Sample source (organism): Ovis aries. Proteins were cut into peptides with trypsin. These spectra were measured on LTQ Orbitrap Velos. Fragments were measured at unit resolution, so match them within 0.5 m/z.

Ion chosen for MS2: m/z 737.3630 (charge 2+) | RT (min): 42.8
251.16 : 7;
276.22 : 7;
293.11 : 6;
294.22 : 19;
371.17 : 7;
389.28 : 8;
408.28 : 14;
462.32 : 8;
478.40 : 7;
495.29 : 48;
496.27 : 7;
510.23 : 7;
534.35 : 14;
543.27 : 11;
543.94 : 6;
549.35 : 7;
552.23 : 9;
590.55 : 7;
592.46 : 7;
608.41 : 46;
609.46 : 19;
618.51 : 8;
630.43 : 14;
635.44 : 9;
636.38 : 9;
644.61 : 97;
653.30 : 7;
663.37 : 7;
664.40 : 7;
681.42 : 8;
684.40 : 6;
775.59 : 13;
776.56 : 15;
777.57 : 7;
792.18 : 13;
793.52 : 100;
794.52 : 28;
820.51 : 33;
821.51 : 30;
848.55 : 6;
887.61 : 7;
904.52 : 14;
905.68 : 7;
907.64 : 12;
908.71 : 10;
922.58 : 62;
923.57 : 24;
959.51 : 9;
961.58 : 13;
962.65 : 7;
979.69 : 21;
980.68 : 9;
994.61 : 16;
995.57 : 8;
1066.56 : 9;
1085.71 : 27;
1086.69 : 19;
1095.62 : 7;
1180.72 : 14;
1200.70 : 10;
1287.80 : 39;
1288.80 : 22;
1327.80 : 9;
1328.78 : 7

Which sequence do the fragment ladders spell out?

The precursor's neutral mass is 1472.711 Da, given m/z 737.3630 and charge 2+.

The y-ion series, read from the C-terminus, with a start of 19.018 (water plus a proton):
y2 294.22: +275.20 = a gap (could be C(+57.02) + D, or F + K/Q, or K/Q + M(+15.99), in either order)
y3 408.28: +114.06 = N
y4 495.29: +87.01 = S
y5 608.41: +113.12 = L/I
y7 793.52: +185.11 = a gap (could be A + N, or G + K/Q, in either order)
y8 922.58: +129.06 = E
y9 1085.71: +163.13 = Y
y10 1200.70: +114.99 = D
y11 1287.80: +87.10 = S
Subtract the last y ion from the whole peptide (MH+): 185.92 = a gap (could be W, or A + D, or E + G, or S + V, in either order)

b series, read from the N-terminus, starting from a proton (1.007):
b ion 389.28: +388.27 = residues left unassigned
b ion 552.23: +162.95 = Y
b ion 681.42: +129.19 = E
b ion 979.69: +298.27 = residues left unassigned
b ion 1066.56: +86.87 = S
b ion 1180.72: +114.16 = N
b ion 1327.80: +147.08 = F
Subtract the last b ion from the whole peptide (MH+, less water): 127.91 = K/Q

That gives {185.92}SDYE{185.11}LSNF(K/Q); these steps do not settle the rest. Each L may be isoleucine.

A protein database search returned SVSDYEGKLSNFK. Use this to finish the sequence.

Gap 185.92 -> SV (186.100)
Gap 185.11 -> GK (185.116)
Total: 1472.715 Da calculated, 1472.711 Da from the precursor.

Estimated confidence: secure
Interpreted peaks: y7 (793.52), y11++ (644.61), y8 (922.58), y4 (495.29), y5 (608.41), y11 (1287.80), y7 isotope (794.52), y9 (1085.71), y8 isotope (923.57), y11 isotope (1288.80), b9 (979.69), y9 isotope (1086.69), y2 (294.22), y5 isotope (609.46), y7-NH3 (776.56), b11 (1180.72), y3 (408.28), b5-H2O or y9-H2O++ (534.35), y8-H2O (904.52), y7-H2O (775.59), b9-H2O (961.58), y9++ (543.27), y10 (1200.70), b5 (552.23), b12 (1327.80), y11-H2O++ (635.44), b10 (1066.56), b9 isotope (980.68), b4 (389.28), b6 (681.42), b12 isotope (1328.78), b4-H2O (371.17), y4-NH3 (478.40), y4 isotope (496.27), y7-NH3 isotope (777.57), y2-H2O (276.22), a6 (653.30), y8-H2O isotope (905.68), b6-H2O (663.37), b8-H2O (848.55)